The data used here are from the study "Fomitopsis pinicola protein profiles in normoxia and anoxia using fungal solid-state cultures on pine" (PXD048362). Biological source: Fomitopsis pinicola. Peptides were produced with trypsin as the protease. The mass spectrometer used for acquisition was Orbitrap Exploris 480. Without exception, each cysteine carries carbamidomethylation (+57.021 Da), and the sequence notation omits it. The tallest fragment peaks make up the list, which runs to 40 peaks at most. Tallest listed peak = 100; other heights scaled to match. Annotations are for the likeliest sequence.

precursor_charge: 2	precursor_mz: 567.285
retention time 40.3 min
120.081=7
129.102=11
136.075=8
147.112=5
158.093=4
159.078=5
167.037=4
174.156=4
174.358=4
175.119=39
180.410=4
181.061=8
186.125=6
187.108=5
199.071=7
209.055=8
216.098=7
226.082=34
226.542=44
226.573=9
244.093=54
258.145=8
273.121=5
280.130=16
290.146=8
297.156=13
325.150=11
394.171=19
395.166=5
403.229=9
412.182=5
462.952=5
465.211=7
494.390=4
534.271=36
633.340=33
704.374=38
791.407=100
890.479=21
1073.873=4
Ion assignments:
158.093 → y1-NH3+
159.078 → int. SA
175.119 → y1+
187.108 → int. VS
216.098 → a2+
226.082 → b2-H2O+
244.093 → b2+
258.145 → int. VSA
273.121 → y2-NH3+
290.146 → y2+
325.150 → b3-H2O+
403.229 → y3+
412.182 → b4-H2O+
534.271 → y4+
633.340 → y5+
704.374 → y6+
791.407 → y7+
890.479 → y8+
Best match: ENVSAVMIDR
Est. probability: 0.99
Modified residues: none | Chemical formula: C46H80N14O17S | Intensity explained: 68% | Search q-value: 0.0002 | Order not shown by the fragments: E1-N2